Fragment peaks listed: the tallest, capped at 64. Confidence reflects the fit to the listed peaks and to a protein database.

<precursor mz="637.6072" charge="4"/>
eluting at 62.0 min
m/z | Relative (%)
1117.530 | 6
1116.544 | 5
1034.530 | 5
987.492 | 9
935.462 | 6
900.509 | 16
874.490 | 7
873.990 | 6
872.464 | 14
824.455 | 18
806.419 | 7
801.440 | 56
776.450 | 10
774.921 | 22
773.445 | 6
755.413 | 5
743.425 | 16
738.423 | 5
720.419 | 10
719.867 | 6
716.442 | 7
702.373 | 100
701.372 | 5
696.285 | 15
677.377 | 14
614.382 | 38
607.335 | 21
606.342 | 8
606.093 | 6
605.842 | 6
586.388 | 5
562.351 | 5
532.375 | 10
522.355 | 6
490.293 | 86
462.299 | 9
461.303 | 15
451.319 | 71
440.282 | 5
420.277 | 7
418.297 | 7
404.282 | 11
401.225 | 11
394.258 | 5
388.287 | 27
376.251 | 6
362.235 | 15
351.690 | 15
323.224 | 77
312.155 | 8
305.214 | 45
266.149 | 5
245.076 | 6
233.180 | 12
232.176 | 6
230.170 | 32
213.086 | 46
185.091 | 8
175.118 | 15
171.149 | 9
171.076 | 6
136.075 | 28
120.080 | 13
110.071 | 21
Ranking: {"[TMTpro]-GQPDVVVK[TMTpro]EDEEYK[TMTpro]": "secure"}
PTMs: a TMTpro tag on the N-terminus, a TMTpro tag on K8 and a TMTpro tag on K14
Molecular formula: C95[13C]21H186N20[15N]6O36
Cleavages seen: 12 of 13
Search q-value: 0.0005
Protein's organism: Homo sapiens
Neutral mass: 2546.400 Da
Order taken from the database: P3-D4
Explained peaks: [(451.319, "y1"), (614.382, "y2"), (743.425, "y3"), (872.464, "y4"), (987.492, "y5"), (1116.544, "y6"), (774.921, "y7^2"), (824.455, "y8^2"), (873.990, "y9^2"), (362.235, "b1"), (490.293, "b2"), (702.373, "b4"), (801.440, "b5"), (900.509, "b6"), (716.442, "b8^2"), (462.299, "a2"), (773.445, "a5"), (185.091, "int(PD-CO)"), (213.086, "int(PD)"), (245.076, "int(ED)"), (312.155, "int(PDV)"), (532.375, "int(VK[TMTpro])"), (562.351, "int(K[TMTpro]E)"), (677.377, "int(K[TMTpro]ED)"), (776.450, "int(VK[TMTpro]ED)"), (806.419, "int(K[TMTpro]EDE)"), (136.075, "imm. Y"), (305.214, "whole tag"), (874.490, "y9^2 iso1")]

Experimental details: The origin of the sample is Homo sapiens. Cleavage enzyme: trypsin. MS2 spectra: HCD, acquired on Orbitrap Exploris 480.